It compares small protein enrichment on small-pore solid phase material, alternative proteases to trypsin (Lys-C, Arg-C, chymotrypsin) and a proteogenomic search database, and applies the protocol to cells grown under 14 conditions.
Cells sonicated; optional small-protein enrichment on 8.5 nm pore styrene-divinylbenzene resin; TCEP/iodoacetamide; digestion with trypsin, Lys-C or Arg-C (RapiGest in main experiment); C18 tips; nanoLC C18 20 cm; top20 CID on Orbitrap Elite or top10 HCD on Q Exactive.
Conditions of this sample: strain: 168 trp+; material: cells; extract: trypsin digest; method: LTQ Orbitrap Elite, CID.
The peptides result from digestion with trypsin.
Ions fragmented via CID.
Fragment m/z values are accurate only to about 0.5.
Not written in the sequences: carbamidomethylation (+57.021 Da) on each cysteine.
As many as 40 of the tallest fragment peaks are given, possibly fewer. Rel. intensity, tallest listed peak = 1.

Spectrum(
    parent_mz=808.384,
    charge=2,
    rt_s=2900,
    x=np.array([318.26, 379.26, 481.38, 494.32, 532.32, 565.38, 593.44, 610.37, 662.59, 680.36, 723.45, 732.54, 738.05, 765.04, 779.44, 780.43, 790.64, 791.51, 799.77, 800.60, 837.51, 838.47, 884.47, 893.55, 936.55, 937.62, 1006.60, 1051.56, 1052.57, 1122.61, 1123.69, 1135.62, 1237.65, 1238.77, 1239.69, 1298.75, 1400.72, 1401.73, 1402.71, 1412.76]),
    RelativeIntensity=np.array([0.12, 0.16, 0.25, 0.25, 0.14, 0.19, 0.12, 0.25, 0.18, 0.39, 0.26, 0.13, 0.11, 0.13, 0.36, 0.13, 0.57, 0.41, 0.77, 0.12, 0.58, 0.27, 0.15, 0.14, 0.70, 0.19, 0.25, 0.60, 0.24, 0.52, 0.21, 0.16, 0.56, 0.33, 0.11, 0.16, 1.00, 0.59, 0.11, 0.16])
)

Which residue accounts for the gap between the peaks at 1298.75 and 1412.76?
Subtraction gives 114.01, which matches the residue mass of asparagine (N) (114.04).

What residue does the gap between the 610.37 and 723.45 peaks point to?
Taking the difference yields 113.08, in agreement with leucine or isoleucine (L/I), residue mass 113.08.

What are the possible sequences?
{"SKYDADVNLEYNGK": "99%"}

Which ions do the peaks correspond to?
318.26: y3
481.38: y4
610.37: y5
723.45: y6
837.51: y7
936.55: y8
1051.56: y9
1122.61: y10
1237.65: y11
1400.72: y12
765.04: y13^2
379.26: b3
494.32: b4
565.38: b5
680.36: b6
779.44: b7
893.55: b8
1006.60: b9
1135.62: b10
1298.75: b11
1412.76: b12
799.77: prec-18^2
780.43: b7 isotope
838.47: y7 isotope
937.62: y8 isotope
1052.57: y9 isotope
1123.69: y10 isotope
1238.77: y11 isotope
1401.73: y12 isotope

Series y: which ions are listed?
y3, y4, y5, y6, y7, y8, y9, y10, y11, y12 and y13.

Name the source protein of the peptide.
Phosphocarrier protein HPr (ptsH, P08877), residues 27 to 40.

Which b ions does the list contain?
b3, b4, b5, b6, b7, b8, b9, b10, b11 and b12.